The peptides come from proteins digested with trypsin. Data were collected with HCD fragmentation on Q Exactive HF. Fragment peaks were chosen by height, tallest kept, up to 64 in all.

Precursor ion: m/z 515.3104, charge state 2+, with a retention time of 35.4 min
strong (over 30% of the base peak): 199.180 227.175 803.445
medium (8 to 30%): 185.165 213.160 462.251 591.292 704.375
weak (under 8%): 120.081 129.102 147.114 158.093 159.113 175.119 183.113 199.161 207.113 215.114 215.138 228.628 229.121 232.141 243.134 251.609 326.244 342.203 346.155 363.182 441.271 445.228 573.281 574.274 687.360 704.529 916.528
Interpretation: IIVLEVMGR
Posterior probability: 99%
Other possibilities: none close
Modified residues: none | Calculated mass: 1028.6052 Da | Error: +1.0 ppm | Intensity explained: 94% | Bond coverage: 8 of 8 | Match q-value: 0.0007
Annotated peaks: y1-NH3 (158.093), y1 (175.119), internal-IV-CO (185.165), a2 (199.180), internal-IV (213.160), y2-NH3 (215.114), internal-LE-CO (215.138), b2 (227.175), y2 (232.141), internal-LE (243.134), b3 (326.244), internal-VLE (342.203), y3-NH3 (346.155), y3 (363.182), internal-VLEV (441.271), y4-NH3 (445.228), y4 (462.251), y5-H2O (573.281), y5 (591.292), y6 (704.375), y7 (803.445), y8 (916.528)